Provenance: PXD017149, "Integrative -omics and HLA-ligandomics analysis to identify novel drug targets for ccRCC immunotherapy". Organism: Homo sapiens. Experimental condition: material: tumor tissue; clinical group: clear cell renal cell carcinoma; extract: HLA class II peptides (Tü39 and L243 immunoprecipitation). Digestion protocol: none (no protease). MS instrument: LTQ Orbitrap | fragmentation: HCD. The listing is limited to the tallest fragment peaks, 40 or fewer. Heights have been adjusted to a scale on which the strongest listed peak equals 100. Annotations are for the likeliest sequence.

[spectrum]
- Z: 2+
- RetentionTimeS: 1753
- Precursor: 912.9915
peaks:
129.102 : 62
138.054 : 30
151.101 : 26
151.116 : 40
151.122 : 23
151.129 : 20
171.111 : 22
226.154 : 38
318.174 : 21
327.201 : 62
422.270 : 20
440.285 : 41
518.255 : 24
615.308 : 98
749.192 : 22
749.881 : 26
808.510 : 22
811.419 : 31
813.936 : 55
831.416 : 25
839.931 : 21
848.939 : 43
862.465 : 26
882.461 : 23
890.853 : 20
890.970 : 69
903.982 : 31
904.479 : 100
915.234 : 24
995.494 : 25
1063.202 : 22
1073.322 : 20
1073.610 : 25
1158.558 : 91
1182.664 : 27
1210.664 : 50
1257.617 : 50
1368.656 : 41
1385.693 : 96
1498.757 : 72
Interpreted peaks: 318.174 is y3; 518.255 is y5; 615.308 is y6; 995.494 is y9; 1158.558 is y10; 1257.617 is y11; 1385.693 is y12; 1498.757 is y13; 749.881 is y13 2+; 813.936 is y14 2+; 862.465 is y15 2+; 327.201 is b3; 440.285 is b4; 1073.610 is b9; 1210.664 is b10; 811.419 is b14 2+; 839.931 is b15 2+; 129.102 is y1-H2O; 1368.656 is y12-NH3; 422.270 is b4-H2O; 831.416 is b15-NH3 2+; 171.111 is a2; 1182.664 is a10; 903.982 is precursor-H2O 2+; 904.479 is precursor-NH3 2+; 226.154 is int. PK
Best match: TPKIQVYSRHPAENGK - 99%
Mods: none
Theoretical neutral mass: 1823.9642 Da
Precursor error: +2.3 ppm
Share of listed intensity explained: 75%
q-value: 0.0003
From protein: Beta-2-microglobulin (B2M, P61769)
Location: 24-39